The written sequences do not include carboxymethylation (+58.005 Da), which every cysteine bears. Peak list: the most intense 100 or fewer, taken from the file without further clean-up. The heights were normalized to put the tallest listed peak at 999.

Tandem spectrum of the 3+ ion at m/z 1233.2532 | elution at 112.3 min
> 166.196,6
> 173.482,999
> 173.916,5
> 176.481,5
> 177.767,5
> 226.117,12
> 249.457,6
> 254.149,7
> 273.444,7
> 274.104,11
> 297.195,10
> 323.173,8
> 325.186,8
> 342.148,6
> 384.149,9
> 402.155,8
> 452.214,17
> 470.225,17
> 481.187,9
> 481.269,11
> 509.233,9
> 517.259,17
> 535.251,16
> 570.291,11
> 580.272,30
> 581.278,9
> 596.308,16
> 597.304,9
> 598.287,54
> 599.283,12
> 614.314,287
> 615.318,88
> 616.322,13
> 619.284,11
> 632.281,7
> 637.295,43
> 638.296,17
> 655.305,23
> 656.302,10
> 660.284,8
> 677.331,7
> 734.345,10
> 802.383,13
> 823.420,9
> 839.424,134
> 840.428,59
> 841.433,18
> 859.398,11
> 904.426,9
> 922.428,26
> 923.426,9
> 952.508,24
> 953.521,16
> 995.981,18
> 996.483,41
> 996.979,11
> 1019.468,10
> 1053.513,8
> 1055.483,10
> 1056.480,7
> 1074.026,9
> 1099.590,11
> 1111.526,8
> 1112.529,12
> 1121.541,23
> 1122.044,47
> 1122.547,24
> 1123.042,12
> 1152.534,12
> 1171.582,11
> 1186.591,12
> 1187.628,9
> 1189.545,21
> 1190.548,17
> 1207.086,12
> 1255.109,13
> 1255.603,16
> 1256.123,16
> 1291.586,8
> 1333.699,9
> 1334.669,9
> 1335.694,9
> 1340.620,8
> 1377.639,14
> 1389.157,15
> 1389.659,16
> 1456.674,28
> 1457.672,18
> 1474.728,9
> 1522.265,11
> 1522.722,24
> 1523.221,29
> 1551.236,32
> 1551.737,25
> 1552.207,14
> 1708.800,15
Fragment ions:
  226.117 int(AGP)
  254.149 int(GPV)
  274.104 b3
  323.173 int(PQP)
  325.186 int(AGPV)
  384.149 b5-18
  402.155 b5
  517.259 y4
  535.251 int(PP[Oxidation]GPP[Oxidation]G)
  570.291 a7
  580.272 b7-18
  581.278 b7-18 iso1
  596.308 y5-18
  598.287 b7
  614.314 y5
  615.318 y5 iso1
  616.322 y5 iso2
  637.295 b8-18
  638.296 b8-18 iso1
  655.305 b8
  734.345 b9-18
  839.424 y7
  840.428 y7 iso1
  841.433 y7 iso2
  904.426 b11-18
  922.428 b11
  923.426 b11 iso1
  952.508 y8
  995.981 y18^2
  996.483 y18^2 iso1
  996.979 y18^2 iso2
  1019.468 b12
  1099.590 y9
  1112.529 y21-18^2
  1121.541 y21^2
  1122.044 y21^2 iso1
  1122.547 y21^2 iso2
  1123.042 y21^2 iso3
  1189.545 b14
  1190.548 b14 iso1
  1255.109 y24^2
  1255.603 y24^2 iso1
  1333.699 y11
  1456.674 b17
  1457.672 b17 iso1
Possible sequences:
- TGDAGPVGPP[Oxidation]GPP[Oxidation]GP[Oxidation]PGPPGPPSGGFDFSFLPQPP[Oxidation]QEK	0.20
- TGDAGPVGP[Oxidation]PGPP[Oxidation]GPP[Oxidation]GPPGPPSGGFDFSFLPQPP[Oxidation]QEK	0.20

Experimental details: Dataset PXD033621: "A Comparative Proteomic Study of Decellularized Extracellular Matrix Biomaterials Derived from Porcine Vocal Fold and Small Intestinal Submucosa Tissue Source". Species of origin: Sus scrofa. Sample details: material: vocal fold; treatment: decellularized. The proteins had been digested by trypsin. Instrument for these spectra: Orbitrap Fusion.